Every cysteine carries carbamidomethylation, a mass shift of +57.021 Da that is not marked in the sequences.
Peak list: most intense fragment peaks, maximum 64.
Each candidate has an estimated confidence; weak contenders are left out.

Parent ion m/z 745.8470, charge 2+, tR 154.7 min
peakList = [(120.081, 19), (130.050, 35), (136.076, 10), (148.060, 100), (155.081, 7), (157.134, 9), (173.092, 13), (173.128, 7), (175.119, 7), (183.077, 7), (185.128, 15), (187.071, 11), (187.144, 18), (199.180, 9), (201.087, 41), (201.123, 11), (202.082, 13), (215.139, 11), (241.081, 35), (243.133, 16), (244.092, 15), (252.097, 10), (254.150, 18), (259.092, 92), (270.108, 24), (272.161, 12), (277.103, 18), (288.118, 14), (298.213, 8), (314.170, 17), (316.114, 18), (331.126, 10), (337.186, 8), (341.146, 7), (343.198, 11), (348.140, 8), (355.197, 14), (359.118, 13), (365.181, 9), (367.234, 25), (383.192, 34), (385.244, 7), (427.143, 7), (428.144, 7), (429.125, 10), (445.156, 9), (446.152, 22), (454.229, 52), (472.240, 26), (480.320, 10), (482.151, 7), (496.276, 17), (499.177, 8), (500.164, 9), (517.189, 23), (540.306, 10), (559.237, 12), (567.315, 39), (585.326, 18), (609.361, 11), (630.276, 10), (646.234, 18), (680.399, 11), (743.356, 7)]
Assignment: EASIALLSNEDAEE [0.99]
Chemical formula: C61H99N15O28 | Share of listed intensity explained: 66% | Bond coverage: 7 of 13 | Precursor neutral mass: 1489.679 Da | Cleavage: one end was not made by the enzyme | Residues the ladder does not order: E1-A2, I4-A5, L7-D11
Peaks accounted for: y1-H2O at 130.050; y1 at 148.060; internal IA-CO at 157.134; a2 at 173.092; internal SI-CO at 173.128; b2-H2O at 183.077; internal IA at 185.128; internal DA at 187.071; b2 at 201.087; internal SI at 201.123; internal SN at 202.082; internal NE at 244.092; internal ASI-H2O at 254.150; y2-H2O at 259.092; b3-H2O at 270.108; internal ASI at 272.161; y2 at 277.103; b3 at 288.118; internal IAL at 298.213; internal EDA at 316.114; internal SNE at 331.126; internal ASIA at 343.198; y3 at 348.140; internal NED at 359.118; b4-H2O at 383.192; internal SIAL at 385.244; y4-H2O at 445.156; internal SNED at 446.152; b5-H2O at 454.229; b5 at 472.240; b6-H2O at 567.315; b6 at 585.326; b7-H2O at 680.399

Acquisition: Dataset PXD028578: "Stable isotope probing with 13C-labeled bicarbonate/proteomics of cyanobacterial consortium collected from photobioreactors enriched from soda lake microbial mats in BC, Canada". Taxon: Phormidium sp. OSCR. Protease: trypsin. How were the spectra acquired? On Q Exactive, using HCD.